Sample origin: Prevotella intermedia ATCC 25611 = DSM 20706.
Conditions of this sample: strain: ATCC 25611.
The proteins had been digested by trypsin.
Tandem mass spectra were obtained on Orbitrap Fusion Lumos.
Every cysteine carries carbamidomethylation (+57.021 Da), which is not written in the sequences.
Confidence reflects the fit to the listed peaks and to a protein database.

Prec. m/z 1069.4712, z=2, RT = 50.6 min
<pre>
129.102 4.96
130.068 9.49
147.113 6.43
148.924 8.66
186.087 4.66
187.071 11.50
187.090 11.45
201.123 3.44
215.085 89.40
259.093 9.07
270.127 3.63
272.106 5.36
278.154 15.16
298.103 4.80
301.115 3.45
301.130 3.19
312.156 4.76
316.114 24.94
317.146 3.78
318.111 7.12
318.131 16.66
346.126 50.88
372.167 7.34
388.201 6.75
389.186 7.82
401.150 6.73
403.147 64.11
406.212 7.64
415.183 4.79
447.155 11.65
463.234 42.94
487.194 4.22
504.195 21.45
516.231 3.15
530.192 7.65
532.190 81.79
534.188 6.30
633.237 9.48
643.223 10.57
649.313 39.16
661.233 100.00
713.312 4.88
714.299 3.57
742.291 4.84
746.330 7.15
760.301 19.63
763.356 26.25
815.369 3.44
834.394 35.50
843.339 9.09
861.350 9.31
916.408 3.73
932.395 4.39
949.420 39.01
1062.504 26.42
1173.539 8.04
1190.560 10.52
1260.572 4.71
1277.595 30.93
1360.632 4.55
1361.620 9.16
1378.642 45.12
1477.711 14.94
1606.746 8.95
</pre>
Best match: (+26)-MGMGEEVTSQIDANWGQMK
Estimated probability: 90%
Modifications: an acetaldehyde adduct on the N-terminus
Calculated mass: 2136.9278 Da
Mass error: +0.0 ppm
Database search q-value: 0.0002
Neutral mass: 2136.928 Da
Order not shown by the fragments: M1-G2
Peak labels:
mz,ion
129.102,y(1)-H2O
130.068,a(1)
147.113,y(1)
186.087,internal-AN
187.071,internal-GE
187.090,a(2)
201.123,internal-VT
215.085,b(2)
259.093,internal-EE
278.154,y(2)
298.103,internal-GEE-H2O
301.115,internal-DAN
301.130,internal-NW
316.114,internal-GEE
317.146,internal-TSQ
318.111,internal-MGE
318.131,a(3)
346.126,b(3)
372.167,internal-ANW
388.201,y(3)-H2O
389.186,y(3)-NH3
403.147,b(4)
406.212,y(3)
415.183,internal-GEEV
447.155,internal-MGEE
463.234,y(4)
487.194,internal-DANW
504.195,a(5)
532.190,b(5)
633.237,a(6)
643.223,b(6)-H2O
649.313,y(5)
661.233,b(6)
742.291,b(7)-H2O
746.330,y(6)-NH3
760.301,b(7)
763.356,y(6)
834.394,y(7)
843.339,b(8)-H2O
861.350,b(8)
932.395,y(8)-NH3
949.420,y(8)
1062.504,y(9)
1173.539,y(10)-NH3
1190.560,y(10)
1260.572,y(11)-NH3
1277.595,y(11)
1360.632,y(12)-H2O
1361.620,y(12)-NH3
1378.642,y(12)
1477.711,y(13)
1606.746,y(14)